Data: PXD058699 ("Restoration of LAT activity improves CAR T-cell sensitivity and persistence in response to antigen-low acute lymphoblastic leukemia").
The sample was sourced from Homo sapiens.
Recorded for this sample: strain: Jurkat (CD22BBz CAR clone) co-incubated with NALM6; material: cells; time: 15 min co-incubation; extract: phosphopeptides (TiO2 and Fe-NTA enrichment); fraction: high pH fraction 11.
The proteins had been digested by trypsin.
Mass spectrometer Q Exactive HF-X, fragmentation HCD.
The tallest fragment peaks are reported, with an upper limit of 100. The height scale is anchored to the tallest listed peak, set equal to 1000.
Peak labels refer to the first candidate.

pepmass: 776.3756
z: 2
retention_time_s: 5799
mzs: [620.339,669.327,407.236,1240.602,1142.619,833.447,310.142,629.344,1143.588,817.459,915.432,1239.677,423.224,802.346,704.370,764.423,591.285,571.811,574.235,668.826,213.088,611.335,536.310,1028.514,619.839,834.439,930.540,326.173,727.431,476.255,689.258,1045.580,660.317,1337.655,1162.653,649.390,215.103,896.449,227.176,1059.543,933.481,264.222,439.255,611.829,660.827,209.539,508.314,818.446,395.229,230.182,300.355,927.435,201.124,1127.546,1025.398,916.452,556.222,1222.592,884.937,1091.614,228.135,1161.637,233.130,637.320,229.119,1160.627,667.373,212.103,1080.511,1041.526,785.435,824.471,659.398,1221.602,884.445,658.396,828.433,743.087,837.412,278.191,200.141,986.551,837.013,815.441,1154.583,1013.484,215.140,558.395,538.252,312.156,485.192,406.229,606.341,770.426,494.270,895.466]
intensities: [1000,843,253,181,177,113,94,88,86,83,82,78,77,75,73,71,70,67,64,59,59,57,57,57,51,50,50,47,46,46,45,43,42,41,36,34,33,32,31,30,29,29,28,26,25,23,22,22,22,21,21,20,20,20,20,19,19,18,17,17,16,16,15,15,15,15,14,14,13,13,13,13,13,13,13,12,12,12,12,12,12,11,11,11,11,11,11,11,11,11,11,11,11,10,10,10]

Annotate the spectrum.
mz,ion
407.236,y3 +PER(+6)
574.235,y4 +S(ph)
689.258,y5 +D
802.346,y6 +L
915.432,y7 +L
1028.514,y8 +I
1240.602,y10 +PD
1337.655,y11 +P
669.327,y11²⁺
215.103,b2 +DV
312.156,b3 +P
637.320,b6 +PDI
476.255,y4-H3PO4
556.222,y4-H2O
591.285,y5-H3PO4
704.370,y6-H3PO4
817.459,y7-H3PO4
930.540,y8-H3PO4
1142.619,y10-H3PO4
1222.592,y10-H2O
571.811,y10-H3PO4²⁺
1239.677,y11-H3PO4
620.339,y11-H3PO4²⁺
660.317,y11-H2O²⁺
201.124,internal DI-CO
213.088,internal PD
227.176,internal IL
229.119,internal DI
310.142,internal PPD
326.173,internal PDI
423.224,internal PPDI
439.255,internal PDIL
536.310,internal PPDIL
649.390,internal PPDILL
667.373,internal PDILLD

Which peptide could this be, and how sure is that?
{"DVPPDILLDS(ph)PER(+6)": 0.99}

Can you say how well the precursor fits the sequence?
The computed m/z is 776.3735; the error is therefore +2.7 ppm.

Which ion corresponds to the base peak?
The peak at m/z 620.339 is assigned to y11-H3PO4²⁺, which represents the last 11 residues (PPDILLDSPER), charge 2+ after loss of phosphoric acid.